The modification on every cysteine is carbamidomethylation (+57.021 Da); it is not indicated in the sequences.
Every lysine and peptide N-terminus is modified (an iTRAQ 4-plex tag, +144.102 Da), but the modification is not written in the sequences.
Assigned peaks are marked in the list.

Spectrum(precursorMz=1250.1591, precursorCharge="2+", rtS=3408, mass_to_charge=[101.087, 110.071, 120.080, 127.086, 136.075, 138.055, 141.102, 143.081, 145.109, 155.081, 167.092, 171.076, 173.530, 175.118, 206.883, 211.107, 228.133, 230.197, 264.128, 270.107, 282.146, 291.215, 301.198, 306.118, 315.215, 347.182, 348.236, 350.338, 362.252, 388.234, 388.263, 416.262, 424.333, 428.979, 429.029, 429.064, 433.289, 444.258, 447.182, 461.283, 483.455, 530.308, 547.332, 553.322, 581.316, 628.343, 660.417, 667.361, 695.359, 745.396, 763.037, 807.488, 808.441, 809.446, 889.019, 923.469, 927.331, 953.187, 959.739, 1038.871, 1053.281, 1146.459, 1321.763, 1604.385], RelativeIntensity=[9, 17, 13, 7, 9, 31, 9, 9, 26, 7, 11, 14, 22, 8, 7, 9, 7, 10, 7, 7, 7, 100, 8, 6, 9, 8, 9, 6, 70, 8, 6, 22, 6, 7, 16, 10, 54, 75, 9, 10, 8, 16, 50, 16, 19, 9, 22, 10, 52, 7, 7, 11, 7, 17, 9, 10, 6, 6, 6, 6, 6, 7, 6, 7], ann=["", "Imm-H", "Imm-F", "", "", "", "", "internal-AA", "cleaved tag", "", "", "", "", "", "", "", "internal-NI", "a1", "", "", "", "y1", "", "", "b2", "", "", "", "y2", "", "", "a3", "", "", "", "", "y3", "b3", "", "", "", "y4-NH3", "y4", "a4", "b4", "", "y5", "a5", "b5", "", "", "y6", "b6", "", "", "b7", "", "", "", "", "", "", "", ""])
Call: LGEHNIDVLEGNEQFINAAK (99%)
Modified residues: only the fixed ones; Calculated monoisotopic mass: 2498.3009 Da; Precursor error: +1.1 ppm; Bond coverage: 12 of 19; Protein's organism: Sus scrofa; Neutral mass: 2498.304 Da; Residues whose order the peaks leave open: L1-G2, V8-Q14

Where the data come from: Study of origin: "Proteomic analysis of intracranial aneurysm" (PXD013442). Sample from Homo sapiens. Digestion of the proteins employed trypsin. Instrument: LTQ Orbitrap (fragmentation by HCD).